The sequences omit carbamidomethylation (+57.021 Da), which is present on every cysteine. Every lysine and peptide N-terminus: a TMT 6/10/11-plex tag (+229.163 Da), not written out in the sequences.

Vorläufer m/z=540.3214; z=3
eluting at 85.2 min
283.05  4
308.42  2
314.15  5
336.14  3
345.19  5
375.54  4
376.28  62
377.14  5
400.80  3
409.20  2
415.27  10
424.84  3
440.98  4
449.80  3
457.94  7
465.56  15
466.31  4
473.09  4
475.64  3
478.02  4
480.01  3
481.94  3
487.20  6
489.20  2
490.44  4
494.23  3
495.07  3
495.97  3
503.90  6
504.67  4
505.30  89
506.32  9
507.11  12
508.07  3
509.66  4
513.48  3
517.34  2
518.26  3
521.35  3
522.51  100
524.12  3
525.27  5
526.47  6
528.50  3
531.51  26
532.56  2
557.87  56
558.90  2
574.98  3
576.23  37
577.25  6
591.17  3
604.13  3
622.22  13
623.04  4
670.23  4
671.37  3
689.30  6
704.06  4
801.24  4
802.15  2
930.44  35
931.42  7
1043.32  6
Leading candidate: LLDVMELAEK, 0.99
Theoretical neutral mass: 1617.9417 Da | Backbone bonds with an ion: 5 of 9 | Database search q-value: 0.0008 | Source protein: Dystonin (DST, Q03001) | Location: 6153-6162 | Taxon: Homo sapiens | Precursor neutral mass: 1617.942 Da | Residues the ladder does not order: L1-V4, M5-E6
Fragment ions: y1 376.28, y2 505.30, y3 576.23, y4 689.30, b4 670.23, b6 930.44, b6^2+ 465.56, b7^2+ 522.51, b8^2+ 557.87, b9^2+ 622.22, y1 M+1 377.14, y2 M+1 506.32, y3 M+1 577.25, b6 M+1 931.42

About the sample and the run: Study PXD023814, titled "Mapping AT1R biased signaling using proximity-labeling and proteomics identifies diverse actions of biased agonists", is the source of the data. Derived from Homo sapiens. Proteins were subjected to digestion with trypsin. Fragmentation | CID. Fragment tolerance: 0.5 m/z.